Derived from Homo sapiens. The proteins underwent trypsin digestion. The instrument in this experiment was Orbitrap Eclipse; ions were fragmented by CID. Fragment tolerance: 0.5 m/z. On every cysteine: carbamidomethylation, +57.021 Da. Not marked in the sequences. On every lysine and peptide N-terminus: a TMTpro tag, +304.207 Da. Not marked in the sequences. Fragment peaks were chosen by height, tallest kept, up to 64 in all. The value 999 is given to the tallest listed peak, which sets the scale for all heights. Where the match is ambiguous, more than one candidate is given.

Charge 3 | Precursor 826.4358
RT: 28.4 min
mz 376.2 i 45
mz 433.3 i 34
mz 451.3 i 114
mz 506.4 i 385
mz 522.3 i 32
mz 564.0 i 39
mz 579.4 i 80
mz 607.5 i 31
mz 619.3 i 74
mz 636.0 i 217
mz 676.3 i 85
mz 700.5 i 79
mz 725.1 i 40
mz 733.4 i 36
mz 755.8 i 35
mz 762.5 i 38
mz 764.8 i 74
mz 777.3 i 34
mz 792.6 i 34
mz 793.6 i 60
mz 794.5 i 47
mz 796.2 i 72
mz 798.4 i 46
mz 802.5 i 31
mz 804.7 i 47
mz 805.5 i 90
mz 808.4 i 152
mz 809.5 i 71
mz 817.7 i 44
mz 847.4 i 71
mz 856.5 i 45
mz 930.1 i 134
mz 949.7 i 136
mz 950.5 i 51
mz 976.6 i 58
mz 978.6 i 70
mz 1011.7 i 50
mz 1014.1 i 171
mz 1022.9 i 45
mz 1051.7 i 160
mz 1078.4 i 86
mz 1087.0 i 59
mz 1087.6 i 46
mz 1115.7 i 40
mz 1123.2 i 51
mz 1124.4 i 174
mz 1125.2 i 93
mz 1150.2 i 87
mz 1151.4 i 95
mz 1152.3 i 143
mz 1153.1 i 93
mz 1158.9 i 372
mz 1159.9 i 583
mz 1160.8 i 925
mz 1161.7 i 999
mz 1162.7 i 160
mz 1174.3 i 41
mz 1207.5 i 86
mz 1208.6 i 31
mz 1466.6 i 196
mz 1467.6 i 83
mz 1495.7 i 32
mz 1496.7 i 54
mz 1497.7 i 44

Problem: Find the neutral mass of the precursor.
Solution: 2476.286 Da, found by subtracting 1.00728 from the m/z and multiplying the difference by 3.

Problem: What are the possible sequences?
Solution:
* AGGEGGSEEEGSDKGAK, 99%

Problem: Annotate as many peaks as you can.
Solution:
- 376.2: b1
- 451.3: y1
- 506.4: y4^2
- 522.3: y2
- 564.0: y5^2
- 579.4: y3
- 607.5: y6^2
- 619.3: b4
- 636.0: y7^2
- 676.3: b5
- 700.5: y8^2
- 733.4: b6
- 764.8: y9^2
- 930.1: y13^2
- 978.6: b15^2
- 1011.7: y4
- 1014.1: b16^2 or y15-H2O^2
- 1051.7: y16^2
- 1078.4: b9
- 1207.5: b10
- 1208.6: b10+i
- 1466.6: b13
- 1467.6: b13+i